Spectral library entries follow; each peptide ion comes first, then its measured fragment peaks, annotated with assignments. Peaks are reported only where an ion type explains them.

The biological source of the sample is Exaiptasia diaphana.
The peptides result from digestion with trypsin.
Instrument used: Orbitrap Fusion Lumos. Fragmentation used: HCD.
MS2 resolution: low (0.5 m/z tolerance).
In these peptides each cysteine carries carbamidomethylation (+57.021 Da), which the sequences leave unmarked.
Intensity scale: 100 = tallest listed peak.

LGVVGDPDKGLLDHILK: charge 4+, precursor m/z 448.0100
129.13 <100> (y1-H2O+)
147.13 <34> (y1+)
171.10 <41> (b2+)
187.17 <16> (y3++)
260.19 <26> (y2+)
373.26 <14> (y3+)
519.03 <20> (y9++)
576.55 <14> (y10++)
624.85 <51> (y11++)
711.18 <57> (y13++)
760.68 <41> (y14++)
908.63 <22> (y8+)
Conf.: high, 99%

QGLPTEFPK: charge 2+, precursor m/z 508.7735
120.16 <47> (immonium F)
129.18 <100> (y1-H2O+)
147.17 <42> (y1+)
168.15 <19> (b2-H2O+)
186.16 <36> (b2+)
226.18 <26> (y2-H2O+)
244.22 <70> (y2+)
281.29 <18> (b3-H2O+)
282.22 <24> (b3-NH3+)
299.23 <35> (b3+)
359.67 <61> (y6++)
378.19 <16> (b4-H2O+)
391.28 <22> (y3+)
499.74 <50> (parent-H2O++)
520.35 <16> (y4+)
608.42 <19> (b6-H2O+)
621.37 <27> (y5+)
718.45 <89> (y6+)
719.44 <42> (y6+ isotope)
755.45 <18> (b7-H2O+)
Conf.: high, 99%

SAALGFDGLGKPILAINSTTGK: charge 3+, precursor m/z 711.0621
120.17 <69> (immonium F)
129.17 <68> (y1-H2O+)
131.12 <48> (a2+)
147.11 <23> (y1+)
159.10 <92> (b2+)
204.18 <23> (y2+)
230.19 <87> (b3+)
388.26 <24> (y4-H2O+)
415.25 <50> (y12+++)
607.42 <27> (y6+)
720.50 <39> (y7+)
791.58 <35> (y8+)
866.72 <37> (y17++)
895.31 <100> (y18++)
904.55 <49> (y9+)
951.80 <43> (y19++)
987.54 <41> (y20++)
1114.69 <100> (y11+)
1115.74 <73> (y11+ isotope)
Conf.: high, 99%

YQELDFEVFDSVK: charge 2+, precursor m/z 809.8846
120.11 <100> (immonium F)
129.13 <24> (y1-H2O+)
147.14 <32> (y1+)
275.08 <31> (b2-NH3+)
292.16 <80> (b2+)
333.17 <22> (y3+)
421.23 <38> (b3+)
448.23 <22> (y4+)
516.39 <38> (b4-H2O+)
595.39 <48> (y5+)
694.46 <33> (y6+)
719.55 <43> (y12-H2O++)
823.47 <37> (y7+)
970.56 <52> (y8+)
971.63 <17> (y8+ isotope)
1085.55 <74> (y9+)
1086.45 <27> (y9+ isotope)
1198.62 <49> (y10+)
1199.61 <22> (y10+ isotope)
1327.77 <73> (y11+)
1328.75 <35> (y11+ isotope)
Conf.: high, 99%

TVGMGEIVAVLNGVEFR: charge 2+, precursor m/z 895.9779
120.12 <16> (immonium F)
173.17 <31> (a2+)
175.19 <14> (y1+)
183.19 <17> (b2-H2O+)
201.18 <21> (b2+)
240.22 <17> (b3-H2O+)
258.15 <26> (b3+)
322.26 <26> (y2+)
467.22 <16> (y8++)
557.27 <19> (b6-H2O+)
607.28 <15> (y5+)
670.38 <20> (b7-H2O+)
721.40 <28> (y6+)
834.47 <52> (y7+)
835.53 <22> (y7+ isotope)
933.57 <37> (y8+)
934.53 <28> (y8+ isotope)
1004.60 <81> (y9+)
1005.57 <56> (y9+ isotope)
1103.64 <100> (y10+)
1104.67 <52> (y10+ isotope)
1216.70 <45> (y11+)
1217.71 <21> (y11+ isotope)
1402.81 <21> (y13+)
1403.86 <22> (y13+ isotope)
Conf.: high, 99%